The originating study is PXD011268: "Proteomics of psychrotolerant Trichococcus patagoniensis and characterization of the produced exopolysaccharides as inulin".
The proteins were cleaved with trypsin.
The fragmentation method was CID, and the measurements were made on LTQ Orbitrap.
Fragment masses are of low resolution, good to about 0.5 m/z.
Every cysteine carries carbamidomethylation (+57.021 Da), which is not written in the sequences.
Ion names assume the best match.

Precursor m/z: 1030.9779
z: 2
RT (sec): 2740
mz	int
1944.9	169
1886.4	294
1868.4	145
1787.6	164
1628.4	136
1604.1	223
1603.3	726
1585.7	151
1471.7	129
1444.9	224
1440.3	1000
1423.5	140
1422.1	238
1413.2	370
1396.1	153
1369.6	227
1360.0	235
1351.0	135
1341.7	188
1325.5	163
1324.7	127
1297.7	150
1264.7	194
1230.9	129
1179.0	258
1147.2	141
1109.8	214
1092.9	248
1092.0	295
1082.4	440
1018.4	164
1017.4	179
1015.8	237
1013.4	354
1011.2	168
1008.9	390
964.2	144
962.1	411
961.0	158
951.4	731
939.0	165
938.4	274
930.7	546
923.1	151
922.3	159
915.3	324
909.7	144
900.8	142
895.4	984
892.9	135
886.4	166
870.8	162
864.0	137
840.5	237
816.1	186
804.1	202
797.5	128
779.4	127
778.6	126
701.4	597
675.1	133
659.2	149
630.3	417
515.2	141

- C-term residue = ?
  Arginine [R].

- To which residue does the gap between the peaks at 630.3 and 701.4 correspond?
  The residue mass of alanine (A) is 71.0, which matches the gap of 71.1.

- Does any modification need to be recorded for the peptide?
  Yes, the peptide has formylation on S13.

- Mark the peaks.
  515.2 = y4, 630.3 = y5, 701.4 = y6, 951.4 = y8, 1082.4 = y9, 1325.5 = y11, 1440.3 = y12, 1603.3 = y13, 895.4 = y14(2+), 930.7 = y15(2+), 1787.6 = b15, 1423.5 = y12-17

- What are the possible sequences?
  TVAWYDNEMSYAS(fo)QLVR
Chance of being right: 0.90
Alternative assignments: none